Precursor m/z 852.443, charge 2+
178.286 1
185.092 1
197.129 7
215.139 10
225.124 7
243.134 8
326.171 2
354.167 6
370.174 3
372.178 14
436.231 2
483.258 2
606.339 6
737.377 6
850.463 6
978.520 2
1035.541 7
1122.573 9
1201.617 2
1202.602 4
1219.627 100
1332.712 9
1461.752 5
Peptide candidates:
1) EIELPSGQLMGLFNR (confident)
Mods: none | Elemental formula: C75H122N20O23S | Theoretical neutral mass: 1702.8712 Da | Share of listed intensity explained: 95% | Taxon: Mus musculus | Measured neutral mass: 1702.871 Da
Interpreted peaks: 185.092: int PS, 215.139: a2, 225.124: b2-H2O, 243.134: b2, 354.167: b3-H2O, 370.174: int PSGQ, 372.178: b3, 436.231: y3, 483.258: int PSGQL, 606.339: y5, 737.377: y6, 850.463: y7, 978.520: y8, 1035.541: y9, 1122.573: y10, 1201.617: y11-H2O, 1202.602: y11-NH3, 1219.627: y11, 1332.712: y12, 1461.752: y13

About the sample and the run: The sample comes from Mus musculus. Sample conditions: strain: EGFP-SSC cell line; material: spermatogonial stem cell lysate; treatment: H3S10ph peptide bait; time: 48 h differentiation co-culture; extract: biotin-streptavidin peptide pull-down, on-bead digest. The proteins were cleaved with trypsin. Instrument = Orbitrap Fusion Lumos. Fragment m/z values are singly charged equivalents where a charge could be assigned, and as recorded otherwise.